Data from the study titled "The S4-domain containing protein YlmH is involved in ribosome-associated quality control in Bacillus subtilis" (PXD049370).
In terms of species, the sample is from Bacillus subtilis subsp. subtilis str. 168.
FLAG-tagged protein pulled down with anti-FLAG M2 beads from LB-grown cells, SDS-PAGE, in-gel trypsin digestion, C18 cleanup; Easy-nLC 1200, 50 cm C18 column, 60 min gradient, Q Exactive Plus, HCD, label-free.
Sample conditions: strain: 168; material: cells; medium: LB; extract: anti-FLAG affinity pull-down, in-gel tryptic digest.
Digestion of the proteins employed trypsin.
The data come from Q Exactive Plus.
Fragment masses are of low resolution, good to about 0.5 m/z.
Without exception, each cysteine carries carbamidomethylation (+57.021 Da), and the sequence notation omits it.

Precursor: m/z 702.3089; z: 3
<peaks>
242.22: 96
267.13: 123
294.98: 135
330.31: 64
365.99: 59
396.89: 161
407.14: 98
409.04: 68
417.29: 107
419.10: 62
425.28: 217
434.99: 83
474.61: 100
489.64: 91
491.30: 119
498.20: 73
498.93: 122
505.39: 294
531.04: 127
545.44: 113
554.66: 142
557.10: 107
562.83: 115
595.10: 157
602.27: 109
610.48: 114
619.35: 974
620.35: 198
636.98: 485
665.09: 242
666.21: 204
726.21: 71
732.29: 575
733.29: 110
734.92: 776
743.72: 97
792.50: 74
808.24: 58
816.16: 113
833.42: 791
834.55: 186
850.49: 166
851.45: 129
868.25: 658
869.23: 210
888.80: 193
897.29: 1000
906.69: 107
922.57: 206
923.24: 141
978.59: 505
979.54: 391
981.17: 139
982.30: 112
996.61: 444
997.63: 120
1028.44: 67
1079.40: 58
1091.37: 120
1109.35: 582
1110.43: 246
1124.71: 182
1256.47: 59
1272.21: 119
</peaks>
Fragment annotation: y4+ (505.39); y6+ (732.29); y7+ (833.42); y7++ (417.29); y8+ (996.61); y8++ (498.93); y9+ (1124.71); y9++ (562.83); b2+ (294.98); b3+ (365.99); b5+ (595.10); b8+ (868.25); b9++ (491.30); b10+ (1109.35); b11++ (636.98); b13++ (743.72); b16++ (922.57); y5-NH3+ (602.27); y10-H2O++ (610.48); b13-H2O++ (734.92); a2+ (267.13); y5+ or y10++ (619.35); y17-H2O++ or y8-H2O+ (978.59); y6+ 13C (733.29); y7+ 13C (834.55); b8+ 13C (869.23); y8+ 13C (997.63); b10+ 13C (1110.43)
Sequence: MYANDSGELQYTLNNEDK (almost certain, 99%)
Chemical formula: C88H133N23O35S
Monoisotopic mass: 2103.9055 Da
Mass error: -0.3 ppm
Explained intensity: 62%
Protein: Methyl-accepting chemotaxis protein McpB (mcpB, P39215)
Location: 233-250
Order not fixed by the main ion series: M1-Y2, N4-D5, S6-E8, N15-E16, D17-K18